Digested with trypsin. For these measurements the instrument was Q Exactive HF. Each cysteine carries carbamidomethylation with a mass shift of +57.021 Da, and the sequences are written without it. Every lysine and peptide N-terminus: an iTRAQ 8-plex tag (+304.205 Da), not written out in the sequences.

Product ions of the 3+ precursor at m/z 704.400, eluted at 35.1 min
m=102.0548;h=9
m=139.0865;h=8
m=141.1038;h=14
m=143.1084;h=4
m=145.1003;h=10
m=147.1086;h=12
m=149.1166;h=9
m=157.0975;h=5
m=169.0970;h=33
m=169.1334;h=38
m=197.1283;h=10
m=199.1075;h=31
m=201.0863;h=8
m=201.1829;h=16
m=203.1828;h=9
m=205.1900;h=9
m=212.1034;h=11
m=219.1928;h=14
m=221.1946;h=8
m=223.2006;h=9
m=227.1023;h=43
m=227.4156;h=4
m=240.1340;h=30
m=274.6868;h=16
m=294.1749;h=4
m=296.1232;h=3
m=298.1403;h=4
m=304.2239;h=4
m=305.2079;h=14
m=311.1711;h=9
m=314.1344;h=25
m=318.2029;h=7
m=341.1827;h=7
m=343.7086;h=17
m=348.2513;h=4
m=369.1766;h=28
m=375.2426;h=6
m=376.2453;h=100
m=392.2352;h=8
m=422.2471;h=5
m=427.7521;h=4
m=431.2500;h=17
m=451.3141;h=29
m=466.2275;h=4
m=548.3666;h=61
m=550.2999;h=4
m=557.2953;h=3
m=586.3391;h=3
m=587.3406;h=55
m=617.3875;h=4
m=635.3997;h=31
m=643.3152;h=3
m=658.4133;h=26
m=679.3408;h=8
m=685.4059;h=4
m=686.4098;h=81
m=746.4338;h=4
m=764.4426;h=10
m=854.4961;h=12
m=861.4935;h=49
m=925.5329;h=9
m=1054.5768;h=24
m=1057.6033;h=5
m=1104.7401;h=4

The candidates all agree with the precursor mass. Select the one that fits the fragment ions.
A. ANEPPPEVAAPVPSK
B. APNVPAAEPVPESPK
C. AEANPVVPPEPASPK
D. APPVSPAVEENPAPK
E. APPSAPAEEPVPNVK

Final answer: B, APNVPAAEPVPESPK.

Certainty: 99%
Identified fragments:
- imm(E), 102.0548
- internal PA, 169.0970
- internal VP-CO, 169.1334
- internal VP, 197.1283
- internal EP-CO, 199.1075
- internal AE, 201.0863
- internal PN, 212.1034
- internal EP, 227.1023
- internal PAA, 240.1340
- y(2)++, 274.6868
- internal PES-H2O, 296.1232
- whole tag, 305.2079
- internal PNV, 311.1711
- internal PES, 314.1344
- y(3)++, 318.2029
- a(1), 348.2513
- internal PAAE, 369.1766
- b(1), 376.2453
- y(5)-H2O++, 422.2471
- y(5)++, 431.2500
- y(1), 451.3141
- internal PAAEP, 466.2275
- y(2), 548.3666
- b(3), 587.3406
- y(3)-H2O, 617.3875
- y(3), 635.3997
- a(4), 658.4133
- b(4), 686.4098
- y(4)-H2O, 746.4338
- y(4), 764.4426
- b(6), 854.4961
- y(5), 861.4935
- b(7), 925.5329
- b(8), 1054.5768
- y(7), 1057.6033